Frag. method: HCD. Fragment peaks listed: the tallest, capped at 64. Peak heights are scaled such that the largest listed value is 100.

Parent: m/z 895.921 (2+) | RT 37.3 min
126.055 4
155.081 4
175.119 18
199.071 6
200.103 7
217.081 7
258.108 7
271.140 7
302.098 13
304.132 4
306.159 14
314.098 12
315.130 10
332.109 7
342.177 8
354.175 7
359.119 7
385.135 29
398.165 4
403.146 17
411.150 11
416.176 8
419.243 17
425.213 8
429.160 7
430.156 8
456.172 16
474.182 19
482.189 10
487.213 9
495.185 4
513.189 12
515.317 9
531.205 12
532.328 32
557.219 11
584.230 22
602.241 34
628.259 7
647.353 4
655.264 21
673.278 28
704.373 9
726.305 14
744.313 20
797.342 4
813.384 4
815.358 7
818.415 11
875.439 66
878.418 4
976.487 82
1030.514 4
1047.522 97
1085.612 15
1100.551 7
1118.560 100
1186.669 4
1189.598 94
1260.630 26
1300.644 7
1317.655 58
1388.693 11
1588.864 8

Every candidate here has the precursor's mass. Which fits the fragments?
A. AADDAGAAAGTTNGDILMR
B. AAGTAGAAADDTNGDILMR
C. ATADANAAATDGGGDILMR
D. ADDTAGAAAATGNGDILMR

ADDTAGAAAATGNGDILMR (D). Per candidate, the matched b and y ions number 8 for A, 8 for B, 7 for C and 23 for D.

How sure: 99%
Interpreted peaks:
y1 175.119
y2 306.159
y3 419.243
y4 532.328
y5 647.353
y6 704.373
y7 818.415
y8 875.439
y9 976.487
y10 1047.522
y11 1118.560
y12 1189.598
y13 1260.630
y14 1317.655
y15 1388.693
b3 302.098
b4 403.146
b5 474.182
b6 531.205
b7 602.241
b8 673.278
b9 744.313
b10 815.358
y11-H2O 1100.551
b4-H2O 385.135
b5-H2O 456.172
b6-H2O 513.189
b7-H2O 584.230
b8-H2O 655.264
b9-H2O 726.305
b10-H2O 797.342
DT-H2O internal 199.071
AGA internal 200.103
DT internal 217.081
AGAA internal 271.140
DDT-H2O internal 314.098
DDT internal 332.109